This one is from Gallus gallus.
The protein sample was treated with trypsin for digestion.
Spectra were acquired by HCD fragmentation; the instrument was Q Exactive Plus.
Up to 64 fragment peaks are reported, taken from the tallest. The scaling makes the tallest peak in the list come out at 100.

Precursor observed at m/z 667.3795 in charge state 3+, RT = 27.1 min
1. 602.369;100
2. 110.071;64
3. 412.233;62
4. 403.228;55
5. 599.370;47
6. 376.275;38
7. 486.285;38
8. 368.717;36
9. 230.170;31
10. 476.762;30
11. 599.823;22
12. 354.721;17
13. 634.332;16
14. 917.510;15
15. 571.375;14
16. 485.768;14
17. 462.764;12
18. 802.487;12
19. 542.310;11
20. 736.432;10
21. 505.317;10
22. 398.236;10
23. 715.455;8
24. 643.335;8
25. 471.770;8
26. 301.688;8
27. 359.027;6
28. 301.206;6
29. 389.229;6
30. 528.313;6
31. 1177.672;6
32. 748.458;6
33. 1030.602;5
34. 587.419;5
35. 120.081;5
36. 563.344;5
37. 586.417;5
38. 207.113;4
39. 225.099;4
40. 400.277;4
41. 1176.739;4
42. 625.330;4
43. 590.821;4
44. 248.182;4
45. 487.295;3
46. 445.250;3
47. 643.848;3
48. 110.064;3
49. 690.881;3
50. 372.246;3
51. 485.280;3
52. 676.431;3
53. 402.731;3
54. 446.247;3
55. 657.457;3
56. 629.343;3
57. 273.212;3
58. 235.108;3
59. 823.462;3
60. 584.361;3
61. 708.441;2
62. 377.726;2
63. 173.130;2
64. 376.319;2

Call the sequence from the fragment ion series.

In neutral form, the 3+ precursor at m/z 667.3795 has a mass of 1999.117 Da.

y series, read from the C-terminus, beginning at water plus a proton (19.018):
y1 376.275: +357.257 = K(+229.16)
y2 505.317: +129.042 = E
y3 602.369: +97.052 = P
y4 715.455: +113.086 = L/I
y5 802.487: +87.032 = S
y6 917.510: +115.023 = D
y7 1030.602: +113.092 = L/I
y8 1177.672: +147.070 = F
MH+ exceeds the last y ion by 822.45, corresponding to a stretch of undetermined residues

b series | from N-terminus | start H+ (1.007):
b1 301.206: +300.199 = A with the terminal +229.16
b2 372.246: +71.040 = A
b3 486.285: +114.039 = N
b4 599.370: +113.085 = L/I
b5 736.432: +137.062 = H
b6 823.462: +87.030 = S

The peptide matched here is [TMT6plex]-AANIHSFIDSLPEK[TMT6plex]; its mass is calculated as 1999.114 Da. Telling L from I takes more than these masses.

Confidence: firm, 99%
Assigned peaks: y3 = 602.369, immonium H = 110.071, b6++ = 412.233, b6-H2O++ = 403.228, b4 = 599.370, y1 = 376.275, b3 = 486.285, b5++ = 368.717, tag ion = 230.170, b7-H2O++ = 476.762, b9++ = 599.823, b10-H2O++ = 634.332, y6 = 917.510, a4 = 571.375, b7++ = 485.768, y5 = 802.487, b8++ = 542.310, b5 = 736.432, y2 = 505.317, y4 = 715.455, b10++ = 643.335, y3++ = 301.688, b1 = 301.206, y8 = 1177.672, y7 = 1030.602, immonium F = 120.081, int. SF-CO = 207.113, int. HS = 225.099, b9-H2O++ = 590.821, b11-H2O++ = 690.881, b2 = 372.246, a1 = 273.212, int. SF = 235.108, b6 = 823.462, y3-H2O = 584.361